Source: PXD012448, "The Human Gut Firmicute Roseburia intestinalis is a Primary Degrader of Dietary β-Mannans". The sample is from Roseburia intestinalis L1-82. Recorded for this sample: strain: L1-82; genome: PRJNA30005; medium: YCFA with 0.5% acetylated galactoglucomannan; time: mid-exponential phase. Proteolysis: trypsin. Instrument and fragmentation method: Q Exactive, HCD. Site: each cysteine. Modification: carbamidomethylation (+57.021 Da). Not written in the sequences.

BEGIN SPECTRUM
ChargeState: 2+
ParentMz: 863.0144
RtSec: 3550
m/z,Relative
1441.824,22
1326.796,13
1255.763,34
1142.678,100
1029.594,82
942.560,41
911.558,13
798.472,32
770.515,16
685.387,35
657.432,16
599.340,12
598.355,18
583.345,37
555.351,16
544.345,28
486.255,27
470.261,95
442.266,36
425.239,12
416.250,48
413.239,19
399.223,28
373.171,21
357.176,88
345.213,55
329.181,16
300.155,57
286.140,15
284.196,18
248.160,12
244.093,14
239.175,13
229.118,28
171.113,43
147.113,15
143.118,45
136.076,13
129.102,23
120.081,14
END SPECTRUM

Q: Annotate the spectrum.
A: 129.102 -> y_1-H2O; 143.118 -> a_2; 147.113 -> y_1; 171.113 -> b_2; 229.118 -> int. ID; 248.160 -> y_2; 284.196 -> b_3; 286.140 -> int. GDI; 300.155 -> int. IDA; 345.213 -> y_3; 373.171 -> int. LSGD; 399.223 -> b_4; 413.239 -> int. IIDA; 416.250 -> y_4; 442.266 -> a_5; 470.261 -> b_5; 544.345 -> y_5; 555.351 -> a_6; 583.345 -> b_6; 657.432 -> y_6; 770.515 -> y_7; 942.560 -> y_9; 1029.594 -> y_10; 1142.678 -> y_11; 1255.763 -> y_12; 1326.796 -> y_13; 1441.824 -> y_14

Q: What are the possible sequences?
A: GIIDAILSGDILKAPTK
ID confidence: near certain

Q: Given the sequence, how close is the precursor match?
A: The calculated m/z comes out at 863.0115, for an error of +3.4 ppm.